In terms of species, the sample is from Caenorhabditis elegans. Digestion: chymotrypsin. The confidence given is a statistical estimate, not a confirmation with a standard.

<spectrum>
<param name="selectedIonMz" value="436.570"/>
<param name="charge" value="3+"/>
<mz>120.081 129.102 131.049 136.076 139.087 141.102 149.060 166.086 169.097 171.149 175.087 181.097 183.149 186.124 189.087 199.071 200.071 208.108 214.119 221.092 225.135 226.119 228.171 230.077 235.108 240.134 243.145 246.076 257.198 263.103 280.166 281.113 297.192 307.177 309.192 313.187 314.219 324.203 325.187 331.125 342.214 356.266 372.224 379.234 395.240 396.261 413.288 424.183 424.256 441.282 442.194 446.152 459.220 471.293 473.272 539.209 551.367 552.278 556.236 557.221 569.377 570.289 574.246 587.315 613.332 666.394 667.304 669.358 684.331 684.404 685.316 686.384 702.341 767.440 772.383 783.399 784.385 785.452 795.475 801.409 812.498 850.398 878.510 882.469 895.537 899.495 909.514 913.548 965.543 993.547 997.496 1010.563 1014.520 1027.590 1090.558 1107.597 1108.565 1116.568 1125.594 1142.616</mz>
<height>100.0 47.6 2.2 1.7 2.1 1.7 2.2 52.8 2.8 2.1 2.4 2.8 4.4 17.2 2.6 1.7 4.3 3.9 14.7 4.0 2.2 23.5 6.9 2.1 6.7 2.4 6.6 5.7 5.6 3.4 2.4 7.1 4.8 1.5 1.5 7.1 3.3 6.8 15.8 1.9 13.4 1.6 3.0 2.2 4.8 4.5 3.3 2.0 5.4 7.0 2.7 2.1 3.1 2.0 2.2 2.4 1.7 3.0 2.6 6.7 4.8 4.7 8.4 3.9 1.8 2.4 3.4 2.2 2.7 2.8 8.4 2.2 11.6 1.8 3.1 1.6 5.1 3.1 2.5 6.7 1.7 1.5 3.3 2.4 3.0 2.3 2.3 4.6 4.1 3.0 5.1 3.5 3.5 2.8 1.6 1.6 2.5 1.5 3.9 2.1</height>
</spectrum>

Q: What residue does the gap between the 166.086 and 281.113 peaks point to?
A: Difference 115.027, in line with aspartate (D) (residue mass 115.027).

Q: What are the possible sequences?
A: KNVVKKDTNDF
Certainty: 99%

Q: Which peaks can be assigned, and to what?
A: Imm-F (120.081); y1 (166.086); int(NV-CO) (186.124); int(NV) (214.119); b2-H2O (225.135); b2-NH3 (226.119); int(VK) (228.171); int(ND) (230.077); b2 (243.145); int(KK) (257.198); y2-H2O (263.103); y2 (281.113); int(NVV) (313.187); a3 (314.219); b3-H2O (324.203); b3-NH3 (325.187); int(DTN) (331.125); b3 (342.214); int(VKK) (356.266); int(KKD) (372.224); a4 (413.288); b4-NH3 (424.256); b4 (441.282); int(DTND) (446.152); int(KDTN) (459.220); int(VKKD) (471.293); int(KKDT) (473.272); b5-H2O (551.367); b5 (569.377); b7-NH3 (795.475); b7 (812.498); y7-NH3 (850.398); b8-H2O (895.537); b8 (913.548); b9-NH3 (1010.563); b9 (1027.590); b10-NH3 (1125.594); b10 (1142.616)